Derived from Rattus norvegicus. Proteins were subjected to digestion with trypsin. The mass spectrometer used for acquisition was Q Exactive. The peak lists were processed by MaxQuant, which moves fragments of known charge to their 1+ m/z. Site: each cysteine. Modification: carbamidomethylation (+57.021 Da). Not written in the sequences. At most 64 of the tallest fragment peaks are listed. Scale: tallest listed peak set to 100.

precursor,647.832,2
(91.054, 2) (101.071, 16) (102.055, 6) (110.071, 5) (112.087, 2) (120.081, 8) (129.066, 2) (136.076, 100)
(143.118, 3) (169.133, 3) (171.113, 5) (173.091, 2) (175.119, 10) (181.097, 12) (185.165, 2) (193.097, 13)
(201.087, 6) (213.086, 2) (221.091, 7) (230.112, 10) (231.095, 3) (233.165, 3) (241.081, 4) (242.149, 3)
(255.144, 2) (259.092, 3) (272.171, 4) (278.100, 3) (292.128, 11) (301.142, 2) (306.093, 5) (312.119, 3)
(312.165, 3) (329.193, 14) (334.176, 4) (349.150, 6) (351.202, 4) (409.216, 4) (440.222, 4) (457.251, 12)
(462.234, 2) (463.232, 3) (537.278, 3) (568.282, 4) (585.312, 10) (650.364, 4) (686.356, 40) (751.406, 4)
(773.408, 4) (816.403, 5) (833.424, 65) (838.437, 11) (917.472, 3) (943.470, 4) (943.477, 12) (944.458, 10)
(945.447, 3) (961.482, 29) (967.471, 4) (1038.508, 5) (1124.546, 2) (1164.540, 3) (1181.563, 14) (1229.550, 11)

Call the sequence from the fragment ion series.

For the precursor at m/z 647.832 in charge state 2+, the neutral mass is 1293.649 Da.

Beginning at water plus a proton (19.018), read the y ions from the C-terminus:
y1 175.119: +156.101 = R
y2 272.171: +97.052 = P
y3 329.193: +57.022 = G
y4 457.251: +128.058 = Q
y5 585.312: +128.061 = Q
y6 686.356: +101.044 = T
y7 833.424: +147.068 = F
y8 961.482: +128.058 = Q
y9 1124.546: +163.064 = Y
y10 1181.563: +57.017 = G
Step from the last y ion to MH+: 113.09 = L/I

b ions read from the N-terminal end; the starting point is a proton (1.007):
b2 171.113: +170.106 = a mass that would fit A + V, or G + L/I
b3 334.176: +163.063 = Y
b4 462.234: +128.058 = Q

matched_peptide = LGYQFTQQGPR; calculated_mass = 1293.647 Da. Telling L from I takes more than these masses.

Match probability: 0.99
Peak annotations: 101.071 Q immonium, 112.087 R-NH3 immonium, 120.081 F immonium, 136.076 Y immonium, 143.118 a2, 171.113 b2, 175.119 y1, 193.097 int. GY-CO, 221.091 int. GY, 230.112 int. TQ, 255.144 y2-NH3, 272.171 y2, 292.128 int. YQ, 312.165 y3-NH3, 329.193 y3, 334.176 b3, 349.150 int. GYQ, 440.222 y4-NH3, 457.251 y4, 462.234 b4, 568.282 y5-NH3, 585.312 y5, 686.356 y6, 816.403 y7-NH3, 833.424 y7, 943.477 y8-H2O, 944.458 y8-NH3, 961.482 y8, 1124.546 y9, 1164.540 y10-NH3, 1181.563 y10